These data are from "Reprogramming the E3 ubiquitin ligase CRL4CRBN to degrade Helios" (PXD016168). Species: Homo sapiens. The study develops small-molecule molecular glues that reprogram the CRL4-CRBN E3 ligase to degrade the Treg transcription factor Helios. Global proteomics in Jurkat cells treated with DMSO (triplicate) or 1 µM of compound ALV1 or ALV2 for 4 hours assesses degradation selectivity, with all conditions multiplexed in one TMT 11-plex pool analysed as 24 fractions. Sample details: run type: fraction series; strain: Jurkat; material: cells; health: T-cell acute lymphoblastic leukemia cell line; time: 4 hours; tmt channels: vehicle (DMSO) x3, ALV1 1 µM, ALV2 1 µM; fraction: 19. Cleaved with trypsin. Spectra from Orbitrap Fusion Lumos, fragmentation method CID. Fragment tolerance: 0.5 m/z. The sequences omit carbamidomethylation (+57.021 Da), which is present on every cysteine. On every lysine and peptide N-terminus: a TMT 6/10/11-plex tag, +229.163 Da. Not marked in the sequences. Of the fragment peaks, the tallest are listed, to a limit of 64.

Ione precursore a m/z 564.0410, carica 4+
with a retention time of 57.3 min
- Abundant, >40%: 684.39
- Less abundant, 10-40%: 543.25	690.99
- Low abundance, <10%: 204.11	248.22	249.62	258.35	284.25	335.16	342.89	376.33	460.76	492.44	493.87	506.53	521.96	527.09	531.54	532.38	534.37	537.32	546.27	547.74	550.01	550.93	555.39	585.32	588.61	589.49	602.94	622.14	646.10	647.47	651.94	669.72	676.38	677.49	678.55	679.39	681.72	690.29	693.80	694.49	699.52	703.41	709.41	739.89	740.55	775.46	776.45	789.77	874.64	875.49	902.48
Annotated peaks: 622.14 [y9^2+], 739.89 [y11^2+ +VH], 789.77 [y12^2+ +V], 676.38 [b4], 775.46 [b5 +V], 874.64 [b6 +V], 506.53 [b7^2+ +H], 776.45 [b5 isotope], 875.49 [b6 isotope]
Best candidate: GQTCVVHYTGMLEDGK, 0.90
Mods: only the fixed ones
Mass error: +0.6 ppm
Cleavages seen: 4 of 15
Species: Homo sapiens
Stretches of unproven order: G1-C4, Y8-K16